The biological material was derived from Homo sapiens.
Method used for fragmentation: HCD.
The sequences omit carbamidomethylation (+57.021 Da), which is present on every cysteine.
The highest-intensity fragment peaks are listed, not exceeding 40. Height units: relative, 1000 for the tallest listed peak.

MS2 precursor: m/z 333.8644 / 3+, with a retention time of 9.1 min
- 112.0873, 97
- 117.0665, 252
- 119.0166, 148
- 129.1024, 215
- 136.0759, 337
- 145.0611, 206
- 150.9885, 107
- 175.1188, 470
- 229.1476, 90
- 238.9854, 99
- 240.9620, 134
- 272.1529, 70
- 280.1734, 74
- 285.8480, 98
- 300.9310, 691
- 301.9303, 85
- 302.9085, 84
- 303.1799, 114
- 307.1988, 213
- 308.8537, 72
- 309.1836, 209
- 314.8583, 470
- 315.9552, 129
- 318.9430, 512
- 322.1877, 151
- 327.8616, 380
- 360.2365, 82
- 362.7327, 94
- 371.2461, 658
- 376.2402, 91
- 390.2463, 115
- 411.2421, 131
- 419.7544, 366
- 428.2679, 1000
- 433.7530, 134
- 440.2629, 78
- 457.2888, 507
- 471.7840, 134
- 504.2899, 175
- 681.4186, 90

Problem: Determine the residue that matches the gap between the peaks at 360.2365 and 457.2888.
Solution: Gap: 97.0523 | Match: proline (P) | Residue mass: 97.0528

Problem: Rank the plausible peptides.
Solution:
1. GSNKRPGKR, very high

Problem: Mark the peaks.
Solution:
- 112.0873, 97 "Imm-R-NH3"
- 117.0665, 252 "a2"
- 119.0166, 148 "?"
- 129.1024, 215 "?"
- 136.0759, 337 "?"
- 145.0611, 206 "b2"
- 150.9885, 107 "?"
- 175.1188, 470 "y1"
- 229.1476, 90 "y4²⁺"
- 238.9854, 99 "?"
- 240.9620, 134 "?"
- 272.1529, 70 "b5²⁺"
- 280.1734, 74 "?"
- 285.8480, 98 "y7³⁺"
- 300.9310, 691 "?"
- 301.9303, 85 "?"
- 302.9085, 84 "?"
- 303.1799, 114 "?"
- 307.1988, 213 "y5²⁺"
- 308.8537, 72 "?"
- 309.1836, 209 "?"
- 314.8583, 470 "y8³⁺"
- 315.9552, 129 "?"
- 318.9430, 512 "?"
- 322.1877, 151 "?"
- 327.8616, 380 "prec-H2O³⁺"
- 360.2365, 82 "y3"
- 362.7327, 94 "y6-NH3²⁺"
- 371.2461, 658 "y6²⁺"
- 376.2402, 91 "?"
- 390.2463, 115 "?"
- 411.2421, 131 "?"
- 419.7544, 366 "y7-NH3²⁺"
- 428.2679, 1000 "y7²⁺"
- 433.7530, 134 "?"
- 440.2629, 78 "y4-NH3"
- 457.2888, 507 "y4"
- 471.7840, 134 "y8²⁺"
- 504.2899, 175 "?"
- 681.4186, 90 "?"